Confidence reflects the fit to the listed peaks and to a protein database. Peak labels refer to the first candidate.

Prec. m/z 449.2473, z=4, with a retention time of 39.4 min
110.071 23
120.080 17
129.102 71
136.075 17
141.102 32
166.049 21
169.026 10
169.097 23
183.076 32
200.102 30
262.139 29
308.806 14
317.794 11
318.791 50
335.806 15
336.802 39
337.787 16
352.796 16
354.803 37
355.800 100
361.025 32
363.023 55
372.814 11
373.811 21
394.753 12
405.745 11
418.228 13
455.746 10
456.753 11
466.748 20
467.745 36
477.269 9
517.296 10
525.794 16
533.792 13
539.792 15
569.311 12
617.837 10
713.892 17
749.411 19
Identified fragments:
y2 +KD 262.139
y4 +GV 418.228
y5 +V 517.296
y13 2+ 713.892
y14 2+ +A 749.411
b2 +AQ 200.102
b2-NH3 183.076
imm. H 110.071
imm. F 120.080
Top hit: AQPATFLARSPHVGVKD - high, 90%
Theoretical neutral mass: 1792.9584 Da | Precursor mass error: +0.9 ppm | Explained intensity: 20% | Bonds covered: 6 of 16 | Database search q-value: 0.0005 | From protein: Progranulin (GRN, P28799) | Residues: 502-518 | Organism: Homo sapiens

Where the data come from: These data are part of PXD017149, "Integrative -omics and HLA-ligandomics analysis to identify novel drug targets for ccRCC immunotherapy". The biological material was derived from Homo sapiens. Recorded for this sample: material: tumor tissue; clinical group: clear cell renal cell carcinoma; extract: HLA class II peptides (Tü39 and L243 immunoprecipitation). Proteolytic digestion was not part of the sample preparation. MS2 spectra: HCD, acquired on LTQ Orbitrap.